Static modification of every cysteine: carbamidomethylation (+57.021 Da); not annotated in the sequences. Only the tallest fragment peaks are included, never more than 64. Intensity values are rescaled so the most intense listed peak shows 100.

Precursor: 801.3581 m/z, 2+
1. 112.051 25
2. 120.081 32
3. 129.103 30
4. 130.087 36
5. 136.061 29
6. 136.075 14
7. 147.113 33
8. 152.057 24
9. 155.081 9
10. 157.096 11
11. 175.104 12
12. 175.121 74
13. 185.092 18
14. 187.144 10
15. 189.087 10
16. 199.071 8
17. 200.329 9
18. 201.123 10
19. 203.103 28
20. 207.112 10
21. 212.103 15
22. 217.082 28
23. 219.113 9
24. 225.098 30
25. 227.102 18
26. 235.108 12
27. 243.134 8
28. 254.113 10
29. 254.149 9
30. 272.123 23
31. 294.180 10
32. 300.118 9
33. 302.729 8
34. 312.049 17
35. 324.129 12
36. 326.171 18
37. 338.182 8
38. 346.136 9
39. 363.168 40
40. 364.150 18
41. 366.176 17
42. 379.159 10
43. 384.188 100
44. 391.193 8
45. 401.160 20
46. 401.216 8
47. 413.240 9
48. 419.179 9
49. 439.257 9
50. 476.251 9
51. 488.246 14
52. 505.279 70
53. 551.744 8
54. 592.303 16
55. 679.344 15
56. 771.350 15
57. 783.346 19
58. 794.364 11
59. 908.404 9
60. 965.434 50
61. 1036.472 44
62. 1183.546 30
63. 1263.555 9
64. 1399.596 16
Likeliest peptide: TTSEFAGNDSSPNFK (high)
PTMs: none; Formula: C68H100N18O27; Theoretical neutral mass: 1600.7005 Da; Precursor error: +0.7 ppm; Matched intensity: 44%; Bond coverage: 11 of 14; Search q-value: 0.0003; Protein: Golgin-84 (golg-5, P90970); Residues: 121-135; Species: Caenorhabditis elegans; Measured neutral mass: 1600.702 Da
Labelled peaks:
ion	m/z
Imm-F	120.081
y1-H2O	129.103
y1-NH3	130.087
y1	147.113
a2	175.104
b2-H2O	185.092
b2	203.103
b3-H2O	272.123
y2	294.180
SEF internal	364.150
y3-NH3	391.193
b4-H2O	401.160
b4	419.179
y4-NH3	488.246
y4	505.279
y5	592.303
y6	679.344
y7	794.364
y8	908.404
y9	965.434
y10	1036.472
y11	1183.546
y13	1399.596

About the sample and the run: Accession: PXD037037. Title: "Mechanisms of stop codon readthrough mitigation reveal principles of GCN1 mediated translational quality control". The study's record names Caenorhabditis elegans and Homo sapiens. The digesting enzyme was trypsin. Instrument: Q Exactive HF (fragmentation by HCD).